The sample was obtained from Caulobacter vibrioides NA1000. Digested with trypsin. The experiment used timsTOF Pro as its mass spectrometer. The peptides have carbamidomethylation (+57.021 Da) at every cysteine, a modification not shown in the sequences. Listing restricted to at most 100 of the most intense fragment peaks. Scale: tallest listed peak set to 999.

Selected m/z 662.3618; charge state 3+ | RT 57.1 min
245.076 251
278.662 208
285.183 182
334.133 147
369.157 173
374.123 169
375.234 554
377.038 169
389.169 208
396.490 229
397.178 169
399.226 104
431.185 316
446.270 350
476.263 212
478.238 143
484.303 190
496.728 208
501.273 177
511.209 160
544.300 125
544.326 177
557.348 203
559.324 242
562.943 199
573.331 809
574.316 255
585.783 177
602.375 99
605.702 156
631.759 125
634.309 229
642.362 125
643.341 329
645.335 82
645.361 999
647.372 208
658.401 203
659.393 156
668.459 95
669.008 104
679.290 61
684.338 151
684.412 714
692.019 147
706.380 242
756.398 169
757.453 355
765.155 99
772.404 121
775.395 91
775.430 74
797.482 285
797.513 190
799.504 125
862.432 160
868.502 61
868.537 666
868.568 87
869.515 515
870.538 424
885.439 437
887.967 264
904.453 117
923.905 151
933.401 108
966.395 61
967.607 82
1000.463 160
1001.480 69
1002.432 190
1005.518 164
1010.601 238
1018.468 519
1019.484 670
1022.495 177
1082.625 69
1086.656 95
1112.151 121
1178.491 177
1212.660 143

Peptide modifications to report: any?
None to report.

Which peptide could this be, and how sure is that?
LPIGFGVLAVDEEAQALSR
Chance of being right: 99%

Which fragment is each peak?
ion	m/z
y3	375.234
y4	446.270
y6	645.361
y9	1018.468
y17^2	887.967
b7	684.412
b8	797.482
b9	868.537
b10	967.607
b11	1082.625
y5-H2O^2	278.662
y7-H2O	756.398
y8-H2O	885.439
y9-H2O	1000.463
y11-H2O^2	585.783
int. LAVD	399.226

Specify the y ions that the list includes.
y3, y4, y6, y9 and y17.

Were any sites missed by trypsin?
Missed cleavages: none.